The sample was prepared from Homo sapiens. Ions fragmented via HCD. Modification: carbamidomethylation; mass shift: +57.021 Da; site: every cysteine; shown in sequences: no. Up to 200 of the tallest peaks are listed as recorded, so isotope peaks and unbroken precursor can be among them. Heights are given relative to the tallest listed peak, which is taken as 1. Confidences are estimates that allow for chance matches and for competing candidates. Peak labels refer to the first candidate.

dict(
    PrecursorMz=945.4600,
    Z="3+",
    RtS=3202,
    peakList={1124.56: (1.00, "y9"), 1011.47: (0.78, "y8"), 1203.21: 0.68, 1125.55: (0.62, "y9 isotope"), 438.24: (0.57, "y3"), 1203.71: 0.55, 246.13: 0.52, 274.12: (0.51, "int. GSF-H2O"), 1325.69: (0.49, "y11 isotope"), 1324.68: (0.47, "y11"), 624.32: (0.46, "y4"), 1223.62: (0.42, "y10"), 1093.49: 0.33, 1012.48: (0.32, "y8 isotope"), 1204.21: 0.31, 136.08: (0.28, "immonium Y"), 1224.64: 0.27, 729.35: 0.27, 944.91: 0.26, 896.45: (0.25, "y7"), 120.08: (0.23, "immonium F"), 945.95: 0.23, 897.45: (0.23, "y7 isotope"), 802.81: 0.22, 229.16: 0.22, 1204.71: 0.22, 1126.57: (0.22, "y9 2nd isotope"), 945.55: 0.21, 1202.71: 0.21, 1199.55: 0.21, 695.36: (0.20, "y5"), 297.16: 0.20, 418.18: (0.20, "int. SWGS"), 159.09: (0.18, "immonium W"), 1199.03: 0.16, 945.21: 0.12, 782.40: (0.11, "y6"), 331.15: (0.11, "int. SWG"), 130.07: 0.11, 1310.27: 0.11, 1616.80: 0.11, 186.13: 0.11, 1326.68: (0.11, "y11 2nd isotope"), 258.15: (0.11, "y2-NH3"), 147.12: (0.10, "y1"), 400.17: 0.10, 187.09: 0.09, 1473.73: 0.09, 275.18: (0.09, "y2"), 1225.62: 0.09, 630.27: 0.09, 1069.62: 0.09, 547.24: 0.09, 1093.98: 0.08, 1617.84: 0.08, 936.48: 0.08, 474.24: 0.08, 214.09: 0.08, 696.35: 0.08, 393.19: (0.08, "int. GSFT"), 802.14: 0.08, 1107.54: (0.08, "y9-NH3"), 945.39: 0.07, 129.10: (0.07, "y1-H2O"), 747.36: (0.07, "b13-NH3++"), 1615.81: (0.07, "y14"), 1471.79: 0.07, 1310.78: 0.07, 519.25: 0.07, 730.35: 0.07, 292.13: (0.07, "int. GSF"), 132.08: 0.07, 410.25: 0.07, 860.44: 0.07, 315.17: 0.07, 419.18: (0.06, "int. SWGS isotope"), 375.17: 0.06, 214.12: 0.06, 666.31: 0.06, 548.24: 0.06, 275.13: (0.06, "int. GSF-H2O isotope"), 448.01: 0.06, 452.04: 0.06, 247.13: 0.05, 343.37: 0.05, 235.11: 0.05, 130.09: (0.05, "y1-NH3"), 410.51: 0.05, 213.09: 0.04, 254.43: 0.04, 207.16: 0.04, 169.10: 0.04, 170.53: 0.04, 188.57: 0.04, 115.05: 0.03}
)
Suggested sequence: QQLFTDGRSWGSFTVLDNSAWYQK - high
Chemical formula: C129H184N34O39; Share of listed intensity explained: 51%; Cleavages seen: 12 of 23; Protein match: Tyrosine--tRNA ligase, mitochondrial (YARS2, Q9Y2Z4); Taxon: Homo sapiens; Neutral mass: 2833.358 Da; Order not shown by the fragments: Q1-W10, G11-F13